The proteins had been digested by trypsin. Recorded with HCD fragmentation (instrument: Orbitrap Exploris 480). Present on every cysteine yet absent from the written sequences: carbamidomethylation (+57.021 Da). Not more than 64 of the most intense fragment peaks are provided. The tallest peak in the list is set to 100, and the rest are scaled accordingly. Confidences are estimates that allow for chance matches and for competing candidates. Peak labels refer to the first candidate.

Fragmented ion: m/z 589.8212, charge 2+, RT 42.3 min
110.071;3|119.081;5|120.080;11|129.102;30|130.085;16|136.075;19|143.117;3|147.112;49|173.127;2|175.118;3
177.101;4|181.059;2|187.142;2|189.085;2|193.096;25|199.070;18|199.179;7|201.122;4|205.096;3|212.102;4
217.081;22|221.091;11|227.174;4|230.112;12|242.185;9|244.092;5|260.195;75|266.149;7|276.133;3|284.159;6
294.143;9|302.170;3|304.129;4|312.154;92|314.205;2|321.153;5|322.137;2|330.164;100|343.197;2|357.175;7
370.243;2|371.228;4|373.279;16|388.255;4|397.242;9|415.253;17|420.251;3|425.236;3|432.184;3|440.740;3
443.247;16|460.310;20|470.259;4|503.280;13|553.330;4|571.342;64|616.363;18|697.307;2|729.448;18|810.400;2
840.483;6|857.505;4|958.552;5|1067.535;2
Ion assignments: [(129.102, "y1-H2O+"), (130.085, "y1-NH3+"), (136.075, "Y immonium"), (147.112, "y1+"), (193.096, "a2+"), (221.091, "b2+"), (242.185, "y2-H2O+"), (260.195, "y2+"), (294.143, "a3+"), (304.129, "b3-H2O+"), (322.137, "b3+"), (343.197, "int. TQI"), (357.175, "int. IDQ"), (370.243, "y3-H2O+"), (371.228, "y3-NH3+"), (388.255, "y3+"), (420.251, "y7-H2O++"), (432.184, "b4-H2O+"), (470.259, "int. QIID"), (503.280, "y4+"), (616.363, "y5+"), (729.448, "y6+"), (840.483, "y7-NH3+"), (857.505, "y7+"), (958.552, "y8+")]
Top candidate: GYTQIIDQLK
Estimated confidence: high
Calculated mass: 1177.6343 Da; Precursor error: -5.5 ppm; Cleavages seen: 8 of 9; Observed mass: 1177.628 Da; Peptide ends: one end was not made by the enzyme; Residues whose order the peaks leave open: G1-Y2